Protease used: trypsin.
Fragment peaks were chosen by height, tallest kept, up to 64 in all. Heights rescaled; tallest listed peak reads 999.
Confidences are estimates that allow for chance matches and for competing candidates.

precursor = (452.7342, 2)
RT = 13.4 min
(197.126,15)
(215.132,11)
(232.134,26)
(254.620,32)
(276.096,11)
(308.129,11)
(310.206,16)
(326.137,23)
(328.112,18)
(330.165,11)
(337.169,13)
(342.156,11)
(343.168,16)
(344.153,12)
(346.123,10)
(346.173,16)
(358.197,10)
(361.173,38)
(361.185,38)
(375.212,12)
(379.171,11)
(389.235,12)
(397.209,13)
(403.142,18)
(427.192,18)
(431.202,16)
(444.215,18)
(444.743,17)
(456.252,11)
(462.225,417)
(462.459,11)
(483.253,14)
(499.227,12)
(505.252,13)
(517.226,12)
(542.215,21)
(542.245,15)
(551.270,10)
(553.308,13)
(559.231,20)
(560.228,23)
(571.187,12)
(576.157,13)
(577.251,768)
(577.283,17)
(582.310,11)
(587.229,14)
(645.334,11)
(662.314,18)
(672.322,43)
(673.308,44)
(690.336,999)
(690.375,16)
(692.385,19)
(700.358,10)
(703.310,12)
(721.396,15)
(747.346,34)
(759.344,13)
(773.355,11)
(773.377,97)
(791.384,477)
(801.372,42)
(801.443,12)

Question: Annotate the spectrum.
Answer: 232.134: y2, 361.185: y3, 462.225: y4, 577.251: y5, 690.336: y6, 791.384: y7, 343.168: y3-H2O, 344.153: y3-NH3, 444.215: y4-H2O, 560.228: y5-NH3, 672.322: y6-H2O, 673.308: y6-NH3, 773.377: y7-H2O, 197.126: b2-H2O, 310.206: b3-H2O, 328.112: int DTE-H2O, 330.165: int TLD, 346.123: int DTE, 403.142: int DTEG

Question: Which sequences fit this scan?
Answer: LTLDTEGR - 0.99

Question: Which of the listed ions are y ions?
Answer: y2, y3, y4, y5, y6 and y7.